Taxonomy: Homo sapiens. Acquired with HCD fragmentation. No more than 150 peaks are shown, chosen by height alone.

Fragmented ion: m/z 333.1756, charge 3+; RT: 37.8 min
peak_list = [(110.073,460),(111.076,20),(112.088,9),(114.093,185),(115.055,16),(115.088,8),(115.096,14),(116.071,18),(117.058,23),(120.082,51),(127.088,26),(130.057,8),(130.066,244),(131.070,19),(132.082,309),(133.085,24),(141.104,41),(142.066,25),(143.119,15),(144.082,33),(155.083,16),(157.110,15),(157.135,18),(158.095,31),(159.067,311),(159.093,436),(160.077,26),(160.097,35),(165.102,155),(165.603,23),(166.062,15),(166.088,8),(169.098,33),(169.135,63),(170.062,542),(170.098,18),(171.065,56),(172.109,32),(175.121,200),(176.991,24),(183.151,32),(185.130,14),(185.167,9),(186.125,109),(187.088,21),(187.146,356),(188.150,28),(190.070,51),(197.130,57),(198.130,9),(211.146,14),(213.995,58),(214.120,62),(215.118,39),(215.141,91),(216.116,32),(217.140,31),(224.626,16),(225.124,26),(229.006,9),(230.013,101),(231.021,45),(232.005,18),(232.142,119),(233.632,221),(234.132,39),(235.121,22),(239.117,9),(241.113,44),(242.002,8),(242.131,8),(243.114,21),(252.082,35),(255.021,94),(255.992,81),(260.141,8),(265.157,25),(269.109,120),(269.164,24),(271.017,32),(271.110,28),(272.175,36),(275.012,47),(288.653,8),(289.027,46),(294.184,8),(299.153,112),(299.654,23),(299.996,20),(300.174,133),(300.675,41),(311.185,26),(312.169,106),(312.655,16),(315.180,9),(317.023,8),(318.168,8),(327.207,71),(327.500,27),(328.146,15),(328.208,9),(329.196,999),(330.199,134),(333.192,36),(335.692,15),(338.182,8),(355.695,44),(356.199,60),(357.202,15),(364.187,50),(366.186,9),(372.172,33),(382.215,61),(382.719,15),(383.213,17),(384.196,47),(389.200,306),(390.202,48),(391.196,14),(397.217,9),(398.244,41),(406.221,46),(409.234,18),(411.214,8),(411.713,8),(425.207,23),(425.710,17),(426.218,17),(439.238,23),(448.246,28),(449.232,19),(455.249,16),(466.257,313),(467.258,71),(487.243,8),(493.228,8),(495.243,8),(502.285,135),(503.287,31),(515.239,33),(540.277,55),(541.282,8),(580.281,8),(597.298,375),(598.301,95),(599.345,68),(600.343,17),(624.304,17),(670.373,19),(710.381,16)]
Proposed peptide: WTLMHPGR
Confidence: confident, 99%
Mods: none | Molecular formula: C45H68N14O10S | Theoretical neutral mass: 996.4964 Da | Mass error: +8.6 ppm | Matched intensity: 50% | Bond coverage: 7 of 7 | Taxon: Homo sapiens
Marked peaks:
y1 175.121
y2 232.142
y3 329.196
y3^2+ 165.102
y4 466.257
y4^2+ 233.632
y5 597.298
y5^2+ 299.153
y6 710.381
y6^2+ 355.695
y7^2+ 406.221
y1-H2O 157.110
y1-NH3 158.095
y2-NH3 215.118
y3-H2O 311.185
y3-NH3 312.169
y4-H2O 448.246
y4-NH3 449.232
y7-H2O^2+ 397.217
b3-H2O 383.213
a2 260.141
p-NH3^3+ 327.500
internal PG-CO 127.088
internal PG 155.083
internal TL-CO 187.146
internal TL-H2O 197.130
internal TL 215.141
internal HP 235.121
internal MH-CO 241.113
internal MH 269.109
imm(H) 110.073
imm(R-NH3) 112.088
imm(W) 159.093
imm(H) M+1 111.076
imm(W) M+1 160.097
y3^2+ M+1 165.603
internal TL-CO M+1 188.150
y4^2+ M+1 234.132
y5^2+ M+1 299.654
y3 M+1 330.199
y4 M+1 467.258
y5 M+1 598.301